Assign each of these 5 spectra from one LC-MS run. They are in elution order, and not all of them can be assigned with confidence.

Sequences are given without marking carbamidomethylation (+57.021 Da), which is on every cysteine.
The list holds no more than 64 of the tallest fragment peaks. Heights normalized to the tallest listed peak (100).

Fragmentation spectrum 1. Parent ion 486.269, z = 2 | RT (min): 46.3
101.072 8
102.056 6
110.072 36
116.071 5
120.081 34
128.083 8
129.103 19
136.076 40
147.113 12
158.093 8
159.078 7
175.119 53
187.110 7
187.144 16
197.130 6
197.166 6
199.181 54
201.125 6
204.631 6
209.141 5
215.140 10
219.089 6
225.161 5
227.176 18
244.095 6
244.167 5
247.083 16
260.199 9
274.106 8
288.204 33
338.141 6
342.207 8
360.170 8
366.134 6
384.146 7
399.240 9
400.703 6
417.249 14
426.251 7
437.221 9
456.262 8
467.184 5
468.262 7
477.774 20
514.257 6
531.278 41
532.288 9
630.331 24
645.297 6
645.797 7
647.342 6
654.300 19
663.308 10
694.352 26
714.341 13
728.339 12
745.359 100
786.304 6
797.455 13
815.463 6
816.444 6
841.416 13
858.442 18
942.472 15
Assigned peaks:
- 101.07: immonium Q
- 158.09: y1-NH3
- 175.12: y1
- 199.18: a2
- 227.18: b2
- 342.21: b3
- 630.33: y5
- 728.34: y6-NH3
- 745.36: y6
- 841.42: y7-NH3
- 858.44: y7
Potential peptides:
1) LLDVNNQR: 0.60

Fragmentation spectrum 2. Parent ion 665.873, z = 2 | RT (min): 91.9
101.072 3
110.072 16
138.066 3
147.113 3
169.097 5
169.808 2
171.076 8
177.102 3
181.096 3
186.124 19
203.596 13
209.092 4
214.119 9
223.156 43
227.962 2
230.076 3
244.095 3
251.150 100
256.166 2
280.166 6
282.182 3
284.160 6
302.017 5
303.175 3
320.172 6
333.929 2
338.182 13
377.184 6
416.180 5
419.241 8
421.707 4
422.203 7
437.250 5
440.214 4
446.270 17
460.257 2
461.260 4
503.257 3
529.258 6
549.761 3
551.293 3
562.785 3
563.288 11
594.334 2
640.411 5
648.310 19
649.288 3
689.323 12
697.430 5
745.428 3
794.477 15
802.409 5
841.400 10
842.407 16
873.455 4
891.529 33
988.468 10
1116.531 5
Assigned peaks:
- 147.11: y1
- 209.09: b2-H2O
- 422.20: b4-H2O
- 440.21: b4
- 446.27: y9^2+
- 640.41: y6
- 697.43: y7
- 794.48: y8
- 891.53: y9
Potential peptides:
1) EPVNPPGPPTVVK: 0.90
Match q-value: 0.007 | Protein: Titin (TTN, Q8WZ42)

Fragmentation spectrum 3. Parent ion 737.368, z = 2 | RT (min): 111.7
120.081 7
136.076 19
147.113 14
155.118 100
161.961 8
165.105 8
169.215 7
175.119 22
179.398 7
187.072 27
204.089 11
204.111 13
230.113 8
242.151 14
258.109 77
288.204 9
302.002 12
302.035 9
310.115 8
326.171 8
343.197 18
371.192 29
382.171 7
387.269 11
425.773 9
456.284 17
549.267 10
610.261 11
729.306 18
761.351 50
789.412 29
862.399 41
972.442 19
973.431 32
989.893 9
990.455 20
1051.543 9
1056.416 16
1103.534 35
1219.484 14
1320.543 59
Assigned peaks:
- 147.11: y1
- 187.07: b2
- 230.11: a3
- 242.15: int. LQ
- 258.11: b3
- 343.20: a4
- 371.19: b4
- 456.28: int. LLQT
- 549.27: y4
- 761.35: y6
- 862.40: y7
- 972.44: y8-H2O
- 973.43: y8-NH3
- 990.46: y8
- 1103.53: y9
Potential peptides:
1) GEALLQTPDCEIK: 0.99
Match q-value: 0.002 | Protein: Titin (TTN, Q8WZ42)

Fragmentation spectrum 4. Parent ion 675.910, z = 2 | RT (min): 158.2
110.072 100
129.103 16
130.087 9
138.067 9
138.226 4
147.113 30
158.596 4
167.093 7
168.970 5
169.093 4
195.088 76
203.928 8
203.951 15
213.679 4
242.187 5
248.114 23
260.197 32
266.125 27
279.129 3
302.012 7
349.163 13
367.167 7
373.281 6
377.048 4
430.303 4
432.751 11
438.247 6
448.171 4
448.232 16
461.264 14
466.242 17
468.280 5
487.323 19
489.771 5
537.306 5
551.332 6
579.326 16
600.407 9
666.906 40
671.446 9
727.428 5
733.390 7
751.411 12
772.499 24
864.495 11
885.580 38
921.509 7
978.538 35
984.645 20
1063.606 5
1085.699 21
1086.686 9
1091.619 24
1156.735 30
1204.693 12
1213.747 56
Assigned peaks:
- 110.07: immonium H
- 129.10: y1-H2O
- 130.09: y1-NH3
- 147.11: y1
- 167.09: a2
- 195.09: b2
- 242.19: y2-H2O
- 248.11: b3-H2O
- 260.20: y2
- 266.13: b3
- 349.16: b4-H2O
- 373.28: y3
- 430.30: y4
- 432.75: b9^2+
- 438.25: a5
- 448.23: b5-H2O
- 461.26: b10^2+
- 466.24: b5
- 487.32: y5
- 489.77: b11^2+
- 537.31: b12-H2O^2+
- 551.33: a6
- 579.33: b6
- 600.41: y6
- 666.91: precursor-H2O^2+
- 671.45: y7
- 751.41: b8
- 772.50: y8
- 864.50: b9
- 885.58: y9
- 921.51: b10
- 978.54: b11
- 984.65: y10
- 1085.70: y11
- 1091.62: b12
- 1156.74: y12
- 1204.69: b13
- 1213.75: y13
Potential peptides:
1) HGATVLTALGGILK: 0.99
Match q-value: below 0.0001 | Protein: Myoglobin (MB, P02144)

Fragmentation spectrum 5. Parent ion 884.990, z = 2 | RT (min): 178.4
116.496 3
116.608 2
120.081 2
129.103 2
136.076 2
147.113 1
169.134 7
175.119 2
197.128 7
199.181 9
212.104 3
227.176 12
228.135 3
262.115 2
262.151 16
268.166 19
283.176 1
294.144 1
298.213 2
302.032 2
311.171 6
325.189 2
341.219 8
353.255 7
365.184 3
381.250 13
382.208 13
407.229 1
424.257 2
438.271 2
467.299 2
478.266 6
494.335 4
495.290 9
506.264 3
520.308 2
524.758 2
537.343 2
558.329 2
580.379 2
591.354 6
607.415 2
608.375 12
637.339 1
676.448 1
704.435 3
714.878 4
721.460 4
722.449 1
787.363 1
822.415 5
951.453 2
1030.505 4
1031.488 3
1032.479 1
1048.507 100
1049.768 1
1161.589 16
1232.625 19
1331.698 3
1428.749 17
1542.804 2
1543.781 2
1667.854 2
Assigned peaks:
- 120.08: immonium F
- 169.13: int. PV-CO
- 175.12: y1
- 197.13: int. PV
- 199.18: a2
- 212.10: int. NP
- 227.18: b2
- 228.14: int. LN
- 262.15: y2
- 268.17: int. PVA
- 311.17: int. NPV
- 325.19: int. LNP
- 341.22: b3
- 381.25: int. PVAI
- 382.21: int. NPVA
- 424.26: int. LNPV
- 438.27: b4
- 520.31: b5-NH3
- 524.76: y9^2+
- 537.34: b5
- 580.38: a6
- 591.35: b6-NH3
- 608.38: b6
- 704.44: b7-NH3
- 714.88: y13^2+
- 721.46: b7
- 822.42: y7
- 951.45: y8
- 1030.51: y9-H2O
- 1031.49: y9-NH3
- 1048.51: y9
- 1161.59: y10
- 1232.63: y11
- 1331.70: y12
- 1428.75: y13
- 1542.80: y14
Potential peptides:
1) ILNPVAIPEGQFIDSR: 0.90
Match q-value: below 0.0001 | Protein: Myosin-6 (MYH6, P13533)

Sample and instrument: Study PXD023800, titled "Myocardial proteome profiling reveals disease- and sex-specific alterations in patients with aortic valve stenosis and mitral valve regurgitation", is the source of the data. Material from Homo sapiens was analysed. Conditions of this sample: run type: pooled QC; method: Q Exactive HF-X, label-free data-dependent acquisition, unfractionated. enzyme=trypsin. Peptide fragmentation: HCD.